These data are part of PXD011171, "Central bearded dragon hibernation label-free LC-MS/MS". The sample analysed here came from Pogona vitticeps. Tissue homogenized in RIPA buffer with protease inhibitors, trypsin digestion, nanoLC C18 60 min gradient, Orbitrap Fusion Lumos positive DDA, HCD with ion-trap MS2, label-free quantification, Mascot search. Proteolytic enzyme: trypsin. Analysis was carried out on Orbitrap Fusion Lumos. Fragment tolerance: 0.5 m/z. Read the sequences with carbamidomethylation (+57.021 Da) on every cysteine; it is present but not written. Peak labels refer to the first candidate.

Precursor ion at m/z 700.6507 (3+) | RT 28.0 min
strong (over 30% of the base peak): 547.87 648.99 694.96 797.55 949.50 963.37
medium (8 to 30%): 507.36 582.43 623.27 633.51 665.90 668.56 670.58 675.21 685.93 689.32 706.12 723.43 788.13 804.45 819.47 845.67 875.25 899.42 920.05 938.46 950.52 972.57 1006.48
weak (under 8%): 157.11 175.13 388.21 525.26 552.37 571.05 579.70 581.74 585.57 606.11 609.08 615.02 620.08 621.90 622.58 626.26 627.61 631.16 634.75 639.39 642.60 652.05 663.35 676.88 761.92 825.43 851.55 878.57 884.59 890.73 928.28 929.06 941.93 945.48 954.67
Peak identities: 175.13 y1, 507.36 y5, 723.43 y7, 851.55 y8, 938.46 y9, 547.87 y10(2+), 648.99 y12(2+), 804.45 b7, 1006.48 b9, 581.74 b10(2+), 797.55 b14(2+), 884.59 b16(2+), 920.05 b17(2+), 963.37 b18(2+), 949.50 y17-18(2+), 689.32 b6 or b12(2+), 694.96 precursor-18(3+)
Proposed peptides:
- AITCSRDSDRSQTDSSASR [near certain, 99%]
Modified residues: only the fixed ones
Molecular formula: C78H134N30O36S
Theoretical neutral mass: 2098.9298 Da
Mass error: +0.2 ppm
Matched intensity: 54%
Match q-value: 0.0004
Source protein: Tectonin beta-propeller repeat-containing protein 1 isoform X1 (TECPR1, A0ABM5EZ52)
Protein positions: 376-394